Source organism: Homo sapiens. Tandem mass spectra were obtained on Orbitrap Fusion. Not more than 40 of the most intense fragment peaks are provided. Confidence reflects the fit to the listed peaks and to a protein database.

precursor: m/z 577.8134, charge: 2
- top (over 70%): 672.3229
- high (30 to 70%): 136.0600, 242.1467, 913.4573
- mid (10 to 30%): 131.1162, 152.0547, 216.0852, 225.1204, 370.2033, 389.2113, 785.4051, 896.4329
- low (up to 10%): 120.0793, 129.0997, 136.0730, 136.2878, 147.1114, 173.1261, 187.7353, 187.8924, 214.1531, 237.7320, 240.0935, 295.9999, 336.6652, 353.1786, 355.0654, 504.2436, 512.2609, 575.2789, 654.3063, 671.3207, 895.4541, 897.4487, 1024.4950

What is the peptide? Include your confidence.
LQQLPADFGR(+10.01)
Assignment confidence: secure, 99%

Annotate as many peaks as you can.
672.3229,y6
913.4573,b8
242.1467,b2
389.2113,y3
370.2033,b3
785.4051,y7
896.4329,b8-NH3
225.1204,b2-NH3
512.2609,y9-H2O²⁺
895.4541,b8-H2O
336.6652,y6²⁺
214.1531,a2
1024.4950,y9-NH3
654.3063,y6-H2O
353.1786,b3-NH3
897.4487,b8-NH3 iso1
575.2789,y5
120.0793,immonium F

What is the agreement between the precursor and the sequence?
We calculate m/z 577.8132, so the error is +0.3 ppm.

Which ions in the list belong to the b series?
b2, b3 and b8.